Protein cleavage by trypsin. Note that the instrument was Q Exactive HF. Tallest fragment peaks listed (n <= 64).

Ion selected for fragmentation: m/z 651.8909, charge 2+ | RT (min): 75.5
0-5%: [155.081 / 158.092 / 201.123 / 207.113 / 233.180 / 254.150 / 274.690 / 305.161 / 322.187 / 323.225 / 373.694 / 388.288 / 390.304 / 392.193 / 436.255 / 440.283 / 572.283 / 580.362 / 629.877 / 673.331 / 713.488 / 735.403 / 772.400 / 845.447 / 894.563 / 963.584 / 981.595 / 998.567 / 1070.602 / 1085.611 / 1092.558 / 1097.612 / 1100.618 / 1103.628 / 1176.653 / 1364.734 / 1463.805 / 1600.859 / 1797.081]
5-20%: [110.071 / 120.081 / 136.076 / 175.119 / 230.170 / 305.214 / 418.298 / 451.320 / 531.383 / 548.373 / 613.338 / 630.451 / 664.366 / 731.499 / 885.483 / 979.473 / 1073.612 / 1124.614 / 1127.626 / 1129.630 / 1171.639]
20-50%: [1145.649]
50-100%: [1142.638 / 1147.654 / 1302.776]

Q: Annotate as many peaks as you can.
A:
m/z 175.119: y1
m/z 322.187: y2
m/z 572.283: y4
m/z 673.331: y5
m/z 772.400: y6
m/z 885.483: y7
m/z 418.298: b1
m/z 531.383: b2
m/z 630.451: b3
m/z 731.499: b4
m/z 894.563: b5
m/z 981.595: b6
m/z 158.092: y1-NH3
m/z 305.161: y2-NH3
m/z 392.193: y3-NH3
m/z 713.488: b4-H2O
m/z 963.584: b6-H2O
m/z 390.304: a1
m/z 1302.776: prec
m/z 120.081: immonium F
m/z 136.076: immonium Y
m/z 305.214: whole tag

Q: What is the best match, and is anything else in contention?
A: (tmtpro)-ILVTYSFR (prob. 0.99)

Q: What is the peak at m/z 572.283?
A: m/z 572.283 is y4: the last 4 residues (YSFR), charge 1+.

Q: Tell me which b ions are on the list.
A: b1, b2, b3, b4, b5 and b6.